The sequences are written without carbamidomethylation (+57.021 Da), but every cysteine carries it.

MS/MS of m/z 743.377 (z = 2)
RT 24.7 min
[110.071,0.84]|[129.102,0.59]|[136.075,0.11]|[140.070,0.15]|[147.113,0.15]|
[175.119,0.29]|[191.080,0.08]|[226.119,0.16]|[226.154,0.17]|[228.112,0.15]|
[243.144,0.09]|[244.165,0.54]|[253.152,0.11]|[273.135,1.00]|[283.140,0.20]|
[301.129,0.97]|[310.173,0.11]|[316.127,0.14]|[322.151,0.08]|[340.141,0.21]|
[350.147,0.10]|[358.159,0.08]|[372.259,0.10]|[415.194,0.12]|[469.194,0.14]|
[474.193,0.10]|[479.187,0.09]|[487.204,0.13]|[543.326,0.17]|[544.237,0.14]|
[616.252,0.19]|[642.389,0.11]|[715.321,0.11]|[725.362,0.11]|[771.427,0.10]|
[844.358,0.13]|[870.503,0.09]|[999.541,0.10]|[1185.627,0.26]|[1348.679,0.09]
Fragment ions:
273.135	a2
301.129	b2
110.071	Imm-H
129.102	y1-H2O
244.165	y2
1185.627	y10
616.252	b4
226.154	y2-H2O
543.326	y5
147.113	y1
469.194	b3-H2O
544.237	int(WEVE)
316.127	int(WE)
487.204	b3
844.358	b6
415.194	int(WEV)
136.075	Imm-Y
642.389	y6
715.321	b5
350.147	int(YW)
771.427	y7
999.541	y9
372.259	y3
870.503	y8
243.144	int(NK)
1348.679	y11
358.159	int(EVE)
Best candidate: HYWEVEVGNKPK (99%)
Formula: C69H100N18O19; Theoretical neutral mass: 1484.7412 Da; Matched intensity: 78%; Observed mass: 1484.739 Da

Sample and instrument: Sample conditions: run type: standard. Fragmentation method: HCD. These are synthetic peptides, not a digest.